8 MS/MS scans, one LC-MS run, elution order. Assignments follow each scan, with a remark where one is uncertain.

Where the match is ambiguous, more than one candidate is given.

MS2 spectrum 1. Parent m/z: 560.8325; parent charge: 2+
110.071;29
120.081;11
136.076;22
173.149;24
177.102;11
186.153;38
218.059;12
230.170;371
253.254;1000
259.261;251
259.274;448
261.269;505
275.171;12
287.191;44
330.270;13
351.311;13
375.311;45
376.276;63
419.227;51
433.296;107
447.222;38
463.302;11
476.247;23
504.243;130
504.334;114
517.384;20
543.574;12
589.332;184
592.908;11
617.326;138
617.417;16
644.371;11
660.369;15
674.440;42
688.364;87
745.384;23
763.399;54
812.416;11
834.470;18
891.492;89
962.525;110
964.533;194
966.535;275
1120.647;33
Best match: [+229.1629]-GC[+57.0215]GIAGK[+229.1629], probability 99%
Calculated mass: 1119.6476 Da
Precursor mass error: +2.5 ppm
Organism: Mytilus galloprovincialis
Residues whose order the peaks leave open: none
What each peak is: 230.170: intact tag, 589.332: a4, 617.326: b4, 504.243: b3, 504.334: y3, 433.296: y2, 688.364: b5, 376.276: y1, 419.227: a2, 287.191: b1, 674.440: y5, 447.222: b2, 1120.647: precursor, 745.384: b6, 476.247: a3, 834.470: y6, 617.417: y4, 660.369: a5

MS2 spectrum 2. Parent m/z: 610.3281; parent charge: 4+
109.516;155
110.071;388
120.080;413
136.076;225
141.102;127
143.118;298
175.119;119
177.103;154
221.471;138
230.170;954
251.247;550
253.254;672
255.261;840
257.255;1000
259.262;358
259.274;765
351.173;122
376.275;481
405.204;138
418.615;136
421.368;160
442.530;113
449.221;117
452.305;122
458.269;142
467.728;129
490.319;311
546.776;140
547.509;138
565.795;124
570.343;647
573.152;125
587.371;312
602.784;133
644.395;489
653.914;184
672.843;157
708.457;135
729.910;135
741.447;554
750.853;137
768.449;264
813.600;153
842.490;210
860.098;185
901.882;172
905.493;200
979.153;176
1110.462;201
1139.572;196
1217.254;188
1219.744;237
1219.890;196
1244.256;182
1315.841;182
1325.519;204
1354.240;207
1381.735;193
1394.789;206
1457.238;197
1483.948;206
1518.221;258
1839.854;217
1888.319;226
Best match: K[+229.1629]PDPTHGATSFNQSPGPNK[+229.1629], probability 85%
Calculated mass: 2437.2756 Da
Precursor mass error: +3.2 ppm
Organism: Mytilus galloprovincialis
Residues whose order the peaks leave open: K1-D3, P4-T5, G7-S14
What each peak is: 230.170: intact tag, 570.343: b3, 741.447: y5, 644.395: y4, 376.275: y1, 120.080: imm(F), 110.071: imm(H), 587.371: y3, 490.319: y2, 768.449: b5, 905.493: b6

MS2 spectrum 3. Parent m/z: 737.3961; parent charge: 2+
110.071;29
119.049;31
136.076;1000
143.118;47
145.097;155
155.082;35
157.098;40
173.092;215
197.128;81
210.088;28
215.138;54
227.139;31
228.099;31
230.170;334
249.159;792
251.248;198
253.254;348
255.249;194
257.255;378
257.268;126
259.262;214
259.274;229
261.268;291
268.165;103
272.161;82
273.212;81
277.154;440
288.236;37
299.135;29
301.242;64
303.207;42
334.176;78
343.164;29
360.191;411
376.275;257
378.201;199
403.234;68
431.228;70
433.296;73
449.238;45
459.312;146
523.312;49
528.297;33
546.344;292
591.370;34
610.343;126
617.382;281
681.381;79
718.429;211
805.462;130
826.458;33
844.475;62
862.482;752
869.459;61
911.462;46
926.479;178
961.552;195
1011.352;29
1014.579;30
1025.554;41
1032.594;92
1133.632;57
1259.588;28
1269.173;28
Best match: YLTAVGSTASM[+15.9949]K[+229.1629], probability 99%
Calculated mass: 1472.7748 Da
Precursor mass error: +2.0 ppm
Residues whose order the peaks leave open: Y1-L2, S7-T8
What each peak is: 136.076: imm(Y), 249.159: a2, 862.482: y7-CH4SO, 277.154: b2, 360.191: b3-H2O, 230.170: intact tag, 546.344: y3-CH4SO, 617.382: y4-CH4SO, 376.275: y1, 718.429: y5-CH4SO, 378.201: b3, 961.552: y8-CH4SO, 926.479: y7, 459.312: y2-CH4SO, 805.462: y6-CH4SO, 610.343: y3, 1032.594: y9-CH4SO, 272.161: internal TAV, 681.381: y4, 431.228: b4-H2O, 869.459: y6, 1133.632: y10-CH4SO, 523.312: y2, 449.238: b4, 1025.554: y8

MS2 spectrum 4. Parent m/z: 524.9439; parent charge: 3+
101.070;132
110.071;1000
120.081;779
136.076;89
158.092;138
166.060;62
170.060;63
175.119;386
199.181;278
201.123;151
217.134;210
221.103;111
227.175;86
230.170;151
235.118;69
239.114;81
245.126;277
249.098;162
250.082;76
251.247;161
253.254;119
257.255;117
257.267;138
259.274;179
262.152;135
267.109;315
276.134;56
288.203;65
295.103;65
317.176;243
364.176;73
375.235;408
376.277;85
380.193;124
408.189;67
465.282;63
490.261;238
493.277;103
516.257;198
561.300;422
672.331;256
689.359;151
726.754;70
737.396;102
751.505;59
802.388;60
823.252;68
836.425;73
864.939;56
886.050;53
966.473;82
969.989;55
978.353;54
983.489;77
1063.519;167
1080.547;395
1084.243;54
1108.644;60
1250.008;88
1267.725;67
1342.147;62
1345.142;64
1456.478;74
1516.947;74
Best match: LLEHPFFQADLSR, probability 99%
Calculated mass: 1571.8096 Da
Precursor mass error: +0.2 ppm
Organism: Mytilus galloprovincialis
Residues whose order the peaks leave open: E3-H4
What each peak is: 110.071: imm(H), 120.081: imm(F), 561.300: y5, 375.235: y3, 1080.547: y9, 175.119: y1, 267.109: internal EH, 199.181: a2, 245.126: y2-NH3, 672.331: y6-NH3, 490.261: y4, 1063.519: y9-NH3, 249.098: internal EH-H2O, 201.123: internal LS, 689.359: y6, 158.092: y1-NH3, 262.152: y2, 101.070: imm(Q), 380.193: internal LEH, 493.277: b4, 737.396: b6, 227.175: b2, 966.473: y8-NH3, 239.114: internal EH-CO, 983.489: y8, 836.425: y7, 235.118: internal HP, 465.282: a4, 276.134: internal FQ

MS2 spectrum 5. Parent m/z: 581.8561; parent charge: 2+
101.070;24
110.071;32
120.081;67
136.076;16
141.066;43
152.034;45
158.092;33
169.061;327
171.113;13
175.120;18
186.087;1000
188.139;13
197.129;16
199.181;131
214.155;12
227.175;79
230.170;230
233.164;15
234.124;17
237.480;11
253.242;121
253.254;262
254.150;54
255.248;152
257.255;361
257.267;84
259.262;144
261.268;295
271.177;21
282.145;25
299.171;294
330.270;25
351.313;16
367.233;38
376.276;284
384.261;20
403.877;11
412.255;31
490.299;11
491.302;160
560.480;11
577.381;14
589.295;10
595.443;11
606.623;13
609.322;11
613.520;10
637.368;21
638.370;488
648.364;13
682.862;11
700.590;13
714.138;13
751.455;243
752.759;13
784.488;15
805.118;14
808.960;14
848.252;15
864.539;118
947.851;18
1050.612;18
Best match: GQILIFDK[+229.1629], probability 99%
Calculated mass: 1161.6960 Da
Precursor mass error: +1.4 ppm
Residues whose order the peaks leave open: G1-Q2
What each peak is: 186.087: b2, 638.370: y3, 169.061: b2-NH3, 299.171: b3, 376.276: y1, 751.455: y4, 230.170: intact tag, 491.302: y2, 199.181: internal IL-CO, 864.539: y5, 227.175: internal IL, 120.081: imm(F), 158.092: a2, 412.255: b4, 282.145: b3-NH3, 101.070: imm(Q), 271.177: a3, 384.261: a4

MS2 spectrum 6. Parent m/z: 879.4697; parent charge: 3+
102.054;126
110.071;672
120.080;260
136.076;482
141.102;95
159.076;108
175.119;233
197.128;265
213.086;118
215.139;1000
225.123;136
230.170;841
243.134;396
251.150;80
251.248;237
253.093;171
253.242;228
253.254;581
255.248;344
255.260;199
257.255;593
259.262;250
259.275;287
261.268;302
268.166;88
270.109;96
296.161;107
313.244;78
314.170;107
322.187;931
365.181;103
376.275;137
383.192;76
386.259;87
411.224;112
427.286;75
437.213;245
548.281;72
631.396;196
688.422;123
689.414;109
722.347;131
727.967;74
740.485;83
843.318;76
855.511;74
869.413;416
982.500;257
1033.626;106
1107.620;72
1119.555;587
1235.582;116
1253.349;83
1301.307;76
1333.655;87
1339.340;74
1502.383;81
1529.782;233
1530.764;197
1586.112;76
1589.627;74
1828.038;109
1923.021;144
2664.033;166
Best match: ELASYVSK[+229.1629]PVVDHLFAVDDFR, probability 99%
Calculated mass: 2635.3849 Da
Precursor mass error: +0.9 ppm
Organism: Mytilus galloprovincialis
Residues whose order the peaks leave open: E1-L2, S4-K8, P9-V10, V11-D12, A16-D18
What each peak is: 215.139: a2, 322.187: y2, 230.170: intact tag, 110.071: imm(H), 1119.555: y9, 136.076: imm(Y), 869.413: y7, 243.134: b2, 197.128: internal PV, 120.080: imm(F), 982.500: y8, 437.213: y3, 1529.782: y13, 175.119: y1, 253.093: internal DH, 225.123: b2-H2O, 722.347: y6, 102.054: a1, 411.224: internal PVVD, 159.076: internal AS, 296.161: b3-H2O, 314.170: b3, 1333.655: y11, 251.150: internal HL, 383.192: b4-H2O, 548.281: internal PVVDH, 1107.620: b8

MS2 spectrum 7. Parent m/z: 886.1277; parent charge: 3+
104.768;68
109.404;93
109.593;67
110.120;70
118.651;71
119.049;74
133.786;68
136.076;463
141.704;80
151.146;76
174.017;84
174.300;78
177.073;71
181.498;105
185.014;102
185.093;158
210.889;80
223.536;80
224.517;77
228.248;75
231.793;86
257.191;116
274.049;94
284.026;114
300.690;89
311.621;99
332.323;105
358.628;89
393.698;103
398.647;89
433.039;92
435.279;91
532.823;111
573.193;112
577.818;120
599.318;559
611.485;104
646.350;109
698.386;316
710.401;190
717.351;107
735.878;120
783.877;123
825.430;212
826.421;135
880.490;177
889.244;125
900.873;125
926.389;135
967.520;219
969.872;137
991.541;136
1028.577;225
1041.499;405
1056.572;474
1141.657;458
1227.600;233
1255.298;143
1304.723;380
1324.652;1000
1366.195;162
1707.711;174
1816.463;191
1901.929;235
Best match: IRDVDVLSSALYPSVTDDFLQFR, probability 90%
Calculated mass: 2655.3544 Da
Precursor mass error: +2.6 ppm
Organism: Mytilus galloprovincialis
Residues whose order the peaks leave open: I1-D5, L7-A10, L11-Y12, S14-V15, T16-D17, F19-R23
What each peak is: 1324.652: y11, 599.318: b5, 1056.572: b10, 136.076: imm(Y), 1041.499: y8, 698.386: b6, 1227.600: y10, 1028.577: a10, 967.520: b9-H2O, 825.430: y6, 710.401: y5, 880.490: b8-H2O

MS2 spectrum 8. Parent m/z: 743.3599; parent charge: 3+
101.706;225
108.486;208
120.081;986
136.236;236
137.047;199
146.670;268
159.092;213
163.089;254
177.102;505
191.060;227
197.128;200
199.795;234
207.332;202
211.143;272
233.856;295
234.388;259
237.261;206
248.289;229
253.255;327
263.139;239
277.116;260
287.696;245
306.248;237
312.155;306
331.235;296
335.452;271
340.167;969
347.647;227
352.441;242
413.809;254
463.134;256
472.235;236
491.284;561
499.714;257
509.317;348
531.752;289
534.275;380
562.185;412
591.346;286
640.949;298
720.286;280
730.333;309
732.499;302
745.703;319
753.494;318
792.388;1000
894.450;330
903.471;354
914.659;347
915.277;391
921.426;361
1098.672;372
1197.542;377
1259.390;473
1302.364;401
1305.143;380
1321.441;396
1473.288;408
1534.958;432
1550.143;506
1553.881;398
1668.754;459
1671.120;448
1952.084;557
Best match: [+229.1629]-GGFWDEFEQLQQMEVR, probability 75%
What each peak is: 792.388: b5, 120.081: imm(F), 491.284: b3, 534.275: y4, 1197.542: b8, 921.426: b6, 903.471: y7, 159.092: imm(W)

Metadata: organism=Mytilus galloprovincialis. Recorded for this sample: run type: fraction series; material: hemocytes; tmt mix: 5 control and 5 Vibrio splendidus infected pools; fraction: high pH fraction 5. The digest was prepared with trypsin. Spectra were acquired on LTQ Orbitrap Elite.